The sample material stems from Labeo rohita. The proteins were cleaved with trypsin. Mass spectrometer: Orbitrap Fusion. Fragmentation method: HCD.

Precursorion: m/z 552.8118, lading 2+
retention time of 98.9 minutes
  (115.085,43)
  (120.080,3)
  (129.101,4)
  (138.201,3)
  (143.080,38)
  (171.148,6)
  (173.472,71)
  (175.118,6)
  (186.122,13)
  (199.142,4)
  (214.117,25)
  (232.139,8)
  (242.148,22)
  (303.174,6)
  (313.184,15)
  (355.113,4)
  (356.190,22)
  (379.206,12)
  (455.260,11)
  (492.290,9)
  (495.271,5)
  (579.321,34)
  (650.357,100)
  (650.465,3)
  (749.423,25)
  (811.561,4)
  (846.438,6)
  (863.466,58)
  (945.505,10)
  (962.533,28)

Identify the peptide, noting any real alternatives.
(+43.01)-VVNVASIFGR
Confidence in the match: strong

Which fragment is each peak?
115.085 a1, 120.080 Imm-F, 143.080 b1, 175.118 y1, 186.122 int. VN-28, 214.117 int. VN, 232.139 y2, 242.148 b2, 313.184 int. VNV, 356.190 b3, 379.206 y3, 455.260 b4, 492.290 y4, 579.321 y5, 650.357 y6, 749.423 y7, 846.438 y8-17, 863.466 y8, 945.505 y9-17, 962.533 y9

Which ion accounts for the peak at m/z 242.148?
At m/z 242.148: b2, corresponding to the first 2 residues (VV), charge 1+.

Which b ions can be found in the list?
b1, b2, b3 and b4.